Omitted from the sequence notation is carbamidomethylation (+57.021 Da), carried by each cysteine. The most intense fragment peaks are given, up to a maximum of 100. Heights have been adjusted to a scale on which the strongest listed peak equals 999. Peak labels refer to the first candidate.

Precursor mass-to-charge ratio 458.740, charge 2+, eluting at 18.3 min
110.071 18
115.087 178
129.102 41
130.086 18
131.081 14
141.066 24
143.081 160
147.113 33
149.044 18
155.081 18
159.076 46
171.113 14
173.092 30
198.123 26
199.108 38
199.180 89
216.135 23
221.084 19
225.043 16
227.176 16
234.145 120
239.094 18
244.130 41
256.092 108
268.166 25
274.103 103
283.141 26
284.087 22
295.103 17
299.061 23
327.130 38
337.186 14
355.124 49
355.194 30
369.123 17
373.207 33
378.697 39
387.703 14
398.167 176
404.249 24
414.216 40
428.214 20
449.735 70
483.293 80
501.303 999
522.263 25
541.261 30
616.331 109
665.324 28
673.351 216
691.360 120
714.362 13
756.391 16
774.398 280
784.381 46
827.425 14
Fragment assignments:
  147.113 y1
  234.145 y2
  404.249 y4
  501.303 y5
  616.331 y6
  673.351 y7
  774.398 y8
  387.703 y8^2
  143.081 b2
  244.130 b3
  129.102 y1-H2O
  130.086 y1-NH3
  483.293 y5-H2O
  756.391 y8-H2O
  378.697 y8-H2O^2
  827.425 y9-H2O
  414.216 y9-H2O^2
  283.141 b4-H2O
  398.167 b5-H2O
  665.324 b8-H2O
  115.087 a2
  216.135 a3
  449.735 p-H2O^2
  131.081 TG-CO internal
  141.066 TG-H2O internal
  155.081 PG internal
  159.076 TG internal
  171.113 GL internal
  173.092 AT internal
  256.092 TGD-H2O internal
  268.166 PGL internal
  274.103 TGD internal
  327.130 GDPG internal
Sequence: AATGDPGLSK, probability 99%
Modified residues: none
Elemental formula: C38H65N11O15
Calculated monoisotopic mass: 915.4662 Da
Taxon: Homo sapiens
Precursor neutral mass: 915.465 Da
Residues the ladder does not order: G7-L8

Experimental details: The analysed material came from Homo sapiens. Acquired with HCD fragmentation.